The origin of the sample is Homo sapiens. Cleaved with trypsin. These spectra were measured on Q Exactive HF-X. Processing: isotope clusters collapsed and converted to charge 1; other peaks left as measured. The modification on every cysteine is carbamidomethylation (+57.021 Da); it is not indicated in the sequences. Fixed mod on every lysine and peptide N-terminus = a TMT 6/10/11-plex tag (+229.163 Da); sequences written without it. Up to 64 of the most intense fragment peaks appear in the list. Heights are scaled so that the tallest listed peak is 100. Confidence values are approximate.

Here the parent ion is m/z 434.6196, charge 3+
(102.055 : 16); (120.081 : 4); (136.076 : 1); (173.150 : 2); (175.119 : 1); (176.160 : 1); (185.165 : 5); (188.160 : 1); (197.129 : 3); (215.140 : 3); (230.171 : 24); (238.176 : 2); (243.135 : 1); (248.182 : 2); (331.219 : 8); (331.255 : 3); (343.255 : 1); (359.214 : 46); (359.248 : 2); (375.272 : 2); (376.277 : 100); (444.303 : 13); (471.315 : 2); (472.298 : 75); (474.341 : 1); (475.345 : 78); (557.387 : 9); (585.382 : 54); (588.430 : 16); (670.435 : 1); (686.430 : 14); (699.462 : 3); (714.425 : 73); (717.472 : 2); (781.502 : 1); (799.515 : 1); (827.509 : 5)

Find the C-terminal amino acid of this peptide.
The residue is lysine (K).

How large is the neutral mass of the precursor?
Neutral mass: 1300.837 Da; formula: (m/z − 1.00728) × 3.

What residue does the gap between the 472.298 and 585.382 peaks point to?
A gap of 113.084 fits leucine or isoleucine (L/I), residue mass 113.084.

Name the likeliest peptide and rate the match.
ELLEIVK (prob. 99%)

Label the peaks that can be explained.
| m/z | ion |
|---|---|
| 102.055 | Imm-E |
| 215.140 | internal LE-28 |
| 230.171 | tag ion |
| 238.176 | y2(2+) |
| 243.135 | internal LE |
| 331.219 | a1 |
| 359.214 | b1 |
| 359.248 | y1-17 |
| 376.277 | y1 |
| 444.303 | a2 |
| 472.298 | b2 |
| 475.345 | y2 |
| 557.387 | a3 |
| 585.382 | b3 |
| 588.430 | y3 |
| 686.430 | a4 |
| 699.462 | y4-18 |
| 714.425 | b4 |
| 717.472 | y4 |
| 799.515 | a5 |
| 827.509 | b5 |

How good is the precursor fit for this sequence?
theoretical_mz=434.6197; error=-0.2 ppm.

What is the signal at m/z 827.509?
You are looking at b5 at m/z 827.509, which corresponds to the first 5 residues (ELLEI), charge 1+.